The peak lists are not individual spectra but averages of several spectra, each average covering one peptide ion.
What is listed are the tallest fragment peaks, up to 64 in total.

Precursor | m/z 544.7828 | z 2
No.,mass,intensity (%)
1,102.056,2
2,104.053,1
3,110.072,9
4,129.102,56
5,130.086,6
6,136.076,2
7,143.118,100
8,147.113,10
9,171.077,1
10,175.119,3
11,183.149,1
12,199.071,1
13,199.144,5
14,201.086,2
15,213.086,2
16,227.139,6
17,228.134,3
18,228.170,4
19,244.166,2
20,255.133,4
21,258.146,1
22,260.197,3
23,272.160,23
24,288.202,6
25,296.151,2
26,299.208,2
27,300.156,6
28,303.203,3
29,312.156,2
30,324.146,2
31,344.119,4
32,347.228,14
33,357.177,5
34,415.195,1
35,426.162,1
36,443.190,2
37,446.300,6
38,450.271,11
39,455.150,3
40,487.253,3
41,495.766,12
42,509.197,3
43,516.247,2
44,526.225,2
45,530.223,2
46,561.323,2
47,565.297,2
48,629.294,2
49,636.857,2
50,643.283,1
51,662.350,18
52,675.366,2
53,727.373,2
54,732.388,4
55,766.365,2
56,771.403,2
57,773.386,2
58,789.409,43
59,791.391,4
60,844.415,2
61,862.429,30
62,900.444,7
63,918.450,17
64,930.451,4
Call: (+57.02)-LEGGNDVSLK
Confidence: almost certain, 99%
Modifications: carbamidomethylation on the N-terminus; Elemental formula: C45H77N13O18; Calculated mass: 1087.5510 Da; Intensity explained: 64%; Source protein: Pyruvate kinase I (pykF, P0AD61); Protein positions: 77-86; Order not fixed by the main ion series: none
Fragment assignments: 102.056 is Imm-E; 129.102 is y1-H2O; 130.086 is y1-NH3; 143.118 is a1; 147.113 is y1; 260.197 is y2; 272.160 is a2; 300.156 is b2; 344.119 is int. GGND; 347.228 is y3; 357.177 is b3; 446.300 is y4; 561.323 is y5; 675.366 is y6; 732.388 is y7; 771.403 is y8-H2O; 789.409 is y8; 900.444 is y9-H2O; 918.450 is y9

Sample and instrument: Species: Escherichia coli. Ions fragmented via HCD.